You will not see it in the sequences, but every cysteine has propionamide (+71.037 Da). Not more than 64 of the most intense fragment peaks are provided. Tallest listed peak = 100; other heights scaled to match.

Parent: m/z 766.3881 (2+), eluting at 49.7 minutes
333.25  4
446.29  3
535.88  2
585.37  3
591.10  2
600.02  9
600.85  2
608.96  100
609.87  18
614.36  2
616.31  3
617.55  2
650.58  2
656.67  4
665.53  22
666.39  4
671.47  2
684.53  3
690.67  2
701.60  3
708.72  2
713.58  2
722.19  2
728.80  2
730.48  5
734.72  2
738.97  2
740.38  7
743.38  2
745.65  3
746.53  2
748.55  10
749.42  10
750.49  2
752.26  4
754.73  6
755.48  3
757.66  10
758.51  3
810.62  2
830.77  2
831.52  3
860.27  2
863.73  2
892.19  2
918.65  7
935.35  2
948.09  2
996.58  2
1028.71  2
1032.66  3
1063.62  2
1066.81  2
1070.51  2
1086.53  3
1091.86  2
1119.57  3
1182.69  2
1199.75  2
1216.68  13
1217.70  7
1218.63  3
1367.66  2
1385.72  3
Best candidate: SDLPSNSTNGLLWK [firm]
Calculated mass: 1530.7678 Da; Precursor error: -4.0 ppm; Explained intensity: 58%; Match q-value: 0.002; Measured neutral mass: 1530.762 Da
Identified fragments:
y2 333.25
y3 446.29
y11-18^2 600.02
y11^2 608.96
b6 614.36
y5 616.31
y12^2 665.53
y6 730.48
prec-18^2 757.66
y7 831.52
y8 918.65
y9 1032.66
b11 1086.53
y10 1119.57
y11 1216.68
y11 isotope 1217.70
b13-18 1367.66
b13 1385.72

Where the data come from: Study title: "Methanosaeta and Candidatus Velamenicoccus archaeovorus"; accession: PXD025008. The sample: run type: fraction series; organism: Methanosaeta and Candidatus Velamenicoccus archaeovorus (enrichment culture); material: cells; medium: methanogenic medium with limonene as carbon source; fraction: gel slice 01. Digestion: trypsin. Measured on LTQ Orbitrap Velos (CID). Expect fragment mass errors of up to 0.5 m/z.